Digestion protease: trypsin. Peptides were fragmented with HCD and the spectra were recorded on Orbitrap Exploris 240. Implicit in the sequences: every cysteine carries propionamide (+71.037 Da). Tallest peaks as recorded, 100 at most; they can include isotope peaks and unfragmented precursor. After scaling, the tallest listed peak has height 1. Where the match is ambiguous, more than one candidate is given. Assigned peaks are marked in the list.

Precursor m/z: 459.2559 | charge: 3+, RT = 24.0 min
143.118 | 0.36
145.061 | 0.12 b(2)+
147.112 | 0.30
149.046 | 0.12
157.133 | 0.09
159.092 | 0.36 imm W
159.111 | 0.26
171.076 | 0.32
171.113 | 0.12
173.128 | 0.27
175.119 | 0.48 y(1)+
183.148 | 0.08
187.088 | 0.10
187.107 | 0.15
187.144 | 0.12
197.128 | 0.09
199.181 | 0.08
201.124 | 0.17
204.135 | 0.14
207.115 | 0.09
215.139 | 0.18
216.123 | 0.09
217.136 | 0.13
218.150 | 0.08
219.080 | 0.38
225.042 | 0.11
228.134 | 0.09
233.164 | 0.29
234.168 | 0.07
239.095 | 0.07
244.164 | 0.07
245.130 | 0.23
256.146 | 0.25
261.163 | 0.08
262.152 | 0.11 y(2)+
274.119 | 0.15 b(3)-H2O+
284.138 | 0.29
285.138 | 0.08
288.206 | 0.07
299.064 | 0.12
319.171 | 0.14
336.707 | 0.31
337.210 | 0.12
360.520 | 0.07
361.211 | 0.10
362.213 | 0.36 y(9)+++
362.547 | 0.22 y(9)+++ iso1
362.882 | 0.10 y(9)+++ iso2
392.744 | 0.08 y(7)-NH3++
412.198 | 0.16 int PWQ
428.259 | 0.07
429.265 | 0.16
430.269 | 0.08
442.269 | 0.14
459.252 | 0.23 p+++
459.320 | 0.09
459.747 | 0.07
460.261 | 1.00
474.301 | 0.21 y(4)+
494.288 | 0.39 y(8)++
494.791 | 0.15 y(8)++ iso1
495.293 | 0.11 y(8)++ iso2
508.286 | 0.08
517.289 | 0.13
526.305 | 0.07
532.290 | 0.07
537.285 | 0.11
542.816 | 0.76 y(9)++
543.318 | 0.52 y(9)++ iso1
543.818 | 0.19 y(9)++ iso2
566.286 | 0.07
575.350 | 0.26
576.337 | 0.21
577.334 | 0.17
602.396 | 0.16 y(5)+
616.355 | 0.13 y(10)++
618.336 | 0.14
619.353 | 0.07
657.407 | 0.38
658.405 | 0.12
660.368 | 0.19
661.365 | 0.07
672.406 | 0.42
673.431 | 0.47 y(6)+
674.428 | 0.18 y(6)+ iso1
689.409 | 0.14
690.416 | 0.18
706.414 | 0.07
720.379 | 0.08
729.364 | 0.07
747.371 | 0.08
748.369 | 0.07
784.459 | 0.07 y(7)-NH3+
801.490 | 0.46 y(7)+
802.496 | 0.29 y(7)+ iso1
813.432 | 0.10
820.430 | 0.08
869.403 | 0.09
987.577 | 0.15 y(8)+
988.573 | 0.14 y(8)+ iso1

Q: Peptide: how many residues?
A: Number of residues: 12.

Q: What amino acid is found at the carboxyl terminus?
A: R, that is, arginine.

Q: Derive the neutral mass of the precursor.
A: Neutral mass: 1374.746 Da; formula: (m/z − 1.00728) × 3.

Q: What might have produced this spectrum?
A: GSFPWQAKLVSR
ID confidence: near certain, 99%